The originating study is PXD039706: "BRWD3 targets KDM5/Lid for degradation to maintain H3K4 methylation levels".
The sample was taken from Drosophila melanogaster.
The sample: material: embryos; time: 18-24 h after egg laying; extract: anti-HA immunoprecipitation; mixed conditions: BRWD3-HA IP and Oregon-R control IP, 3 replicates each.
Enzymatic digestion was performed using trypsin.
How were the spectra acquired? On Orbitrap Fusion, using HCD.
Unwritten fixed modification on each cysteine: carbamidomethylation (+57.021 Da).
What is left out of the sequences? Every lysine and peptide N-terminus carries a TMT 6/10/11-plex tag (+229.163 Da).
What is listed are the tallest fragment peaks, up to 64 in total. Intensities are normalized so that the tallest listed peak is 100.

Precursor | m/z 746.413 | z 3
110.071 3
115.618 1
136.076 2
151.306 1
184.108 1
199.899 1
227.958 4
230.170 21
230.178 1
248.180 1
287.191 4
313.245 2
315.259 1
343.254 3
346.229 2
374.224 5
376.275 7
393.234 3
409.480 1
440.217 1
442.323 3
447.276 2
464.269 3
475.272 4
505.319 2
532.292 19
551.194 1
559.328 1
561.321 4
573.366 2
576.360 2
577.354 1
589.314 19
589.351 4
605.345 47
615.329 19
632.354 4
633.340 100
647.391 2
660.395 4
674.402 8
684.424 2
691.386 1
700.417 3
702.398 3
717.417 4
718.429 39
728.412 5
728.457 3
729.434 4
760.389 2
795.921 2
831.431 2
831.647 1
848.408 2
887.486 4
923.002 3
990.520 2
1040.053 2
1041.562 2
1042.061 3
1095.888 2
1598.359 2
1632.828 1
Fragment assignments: immonium Y = 136.08 | whole tag = 230.17 | y1 = 376.28 | b1 = 393.23 | b2 = 464.27 | y3-NH3 = 559.33 | b3 = 561.32 | y3 = 576.36 | y4 = 647.39 | y8++ = 674.40 | y5-H2O = 728.46 | y5-NH3 = 729.43 | b10++ = 795.92 | b11++ = 831.43 | y12++ = 887.49 | y13++ = 923.00 | y7 = 990.52
Peptide: YAPEEAKEDVAEAK (prob. 0.90)
PTMs: only the fixed ones
Chemical formula: C91[13C]12H164N19[15N]3O32
Theoretical neutral mass: 2236.2196 Da
Share of listed intensity explained: 17%
Backbone bonds with an ion: 8 of 13
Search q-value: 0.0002
Neutral mass: 2236.217 Da
Order taken from the database: E4-A6, E8-V10, E12-A13